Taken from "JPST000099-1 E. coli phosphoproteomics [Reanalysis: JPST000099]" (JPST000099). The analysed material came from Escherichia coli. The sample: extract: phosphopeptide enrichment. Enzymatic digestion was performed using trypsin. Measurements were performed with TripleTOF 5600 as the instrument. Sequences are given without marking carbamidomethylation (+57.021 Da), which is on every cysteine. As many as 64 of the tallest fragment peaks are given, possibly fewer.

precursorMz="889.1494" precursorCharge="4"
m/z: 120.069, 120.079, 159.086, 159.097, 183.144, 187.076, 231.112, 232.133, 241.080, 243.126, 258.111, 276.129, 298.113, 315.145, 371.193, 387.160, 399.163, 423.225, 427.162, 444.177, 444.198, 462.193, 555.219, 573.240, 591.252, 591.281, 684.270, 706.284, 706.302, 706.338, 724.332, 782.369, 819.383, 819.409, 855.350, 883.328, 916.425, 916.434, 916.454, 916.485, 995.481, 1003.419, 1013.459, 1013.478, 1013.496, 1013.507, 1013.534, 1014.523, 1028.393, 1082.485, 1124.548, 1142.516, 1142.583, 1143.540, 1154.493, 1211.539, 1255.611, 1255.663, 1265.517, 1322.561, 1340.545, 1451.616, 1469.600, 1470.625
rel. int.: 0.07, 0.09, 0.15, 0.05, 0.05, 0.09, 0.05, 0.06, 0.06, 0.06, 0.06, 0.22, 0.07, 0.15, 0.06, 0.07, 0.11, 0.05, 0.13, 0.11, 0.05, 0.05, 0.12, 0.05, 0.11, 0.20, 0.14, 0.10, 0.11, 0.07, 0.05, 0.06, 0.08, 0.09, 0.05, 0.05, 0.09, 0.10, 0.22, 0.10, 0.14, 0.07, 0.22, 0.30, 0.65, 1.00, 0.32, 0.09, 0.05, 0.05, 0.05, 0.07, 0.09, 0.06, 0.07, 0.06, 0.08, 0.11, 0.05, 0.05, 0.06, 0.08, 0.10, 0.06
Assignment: [Gln->pyro-Glu]-QEWQEENTLHEWDEGEFQLEPPLDTEEGR
Probability: 0.90
Other contenders: n/a
Formula: C155H217N39O58
Calculated mass: 3552.5230 Da
Precursor error: +12.8 ppm
From protein: Acidic protein MsyB (msyB, P25738)
Neutral mass: 3552.568 Da
Residues whose order the peaks leave open: Q1-E2, E6-T8, L9-Q18, T25-R29
Fragment annotation: 1013.496 = y9 | 591.281 = y5 | 995.481 = y9-H2O | 684.270 = b5 | 427.162 = b3 | 555.219 = b4 | 399.163 = a3 | 706.302 = y6 | 916.434 = y8 | 120.079 = imm F | 819.383 = y7 | 1255.611 = y11 | 1142.516 = y10 | 241.080 = b2 | 371.193 = int QLE | 1028.393 = b8 | 423.225 = int PPLD